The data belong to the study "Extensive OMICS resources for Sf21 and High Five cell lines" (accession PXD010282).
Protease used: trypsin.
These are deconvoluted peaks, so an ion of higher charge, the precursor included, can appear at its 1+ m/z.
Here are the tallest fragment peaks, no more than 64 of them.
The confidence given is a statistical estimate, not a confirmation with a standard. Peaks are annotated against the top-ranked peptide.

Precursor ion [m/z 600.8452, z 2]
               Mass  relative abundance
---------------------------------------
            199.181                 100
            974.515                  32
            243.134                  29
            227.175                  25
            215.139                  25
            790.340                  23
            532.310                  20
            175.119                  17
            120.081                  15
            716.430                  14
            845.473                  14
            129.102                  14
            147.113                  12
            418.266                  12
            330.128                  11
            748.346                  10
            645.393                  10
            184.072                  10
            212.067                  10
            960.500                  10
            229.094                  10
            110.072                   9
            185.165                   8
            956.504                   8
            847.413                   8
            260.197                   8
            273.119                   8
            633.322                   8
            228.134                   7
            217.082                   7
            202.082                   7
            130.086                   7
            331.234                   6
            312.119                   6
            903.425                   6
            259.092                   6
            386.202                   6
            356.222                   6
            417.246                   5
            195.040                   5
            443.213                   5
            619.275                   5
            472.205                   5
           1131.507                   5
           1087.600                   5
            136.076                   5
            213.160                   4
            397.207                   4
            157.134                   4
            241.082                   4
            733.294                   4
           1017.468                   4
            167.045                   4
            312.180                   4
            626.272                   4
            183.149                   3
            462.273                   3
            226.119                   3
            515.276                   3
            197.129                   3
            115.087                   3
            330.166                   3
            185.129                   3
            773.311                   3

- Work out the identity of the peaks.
    129.102 y1-H2O
  130.086 y1-NH3
  147.113 y1
  157.134 int(AI-CO)
  184.072 int(NS-H2O)
  185.129 int(AI)
  199.181 a2
  202.082 int(NS)
  215.139 int(IE-CO)
  227.175 b2
  228.134 int(IN)
  241.082 int(EE-H2O)
  243.134 int(IE)
  259.092 int(EE)
  260.197 y2
  273.119 int(NSA)
  312.119 int(EEA-H2O)
  330.128 int(EEA)
  331.234 y3
  356.222 b3
  386.202 int(AINS)
  418.266 y4
  443.213 int(IEEA)
  532.310 y5
  645.393 y6
  716.430 y7
  845.473 y8
  956.504 y9-H2O
  974.515 y9
  1087.600 y10

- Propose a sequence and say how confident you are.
  IIEEAINSALK - very high, 99%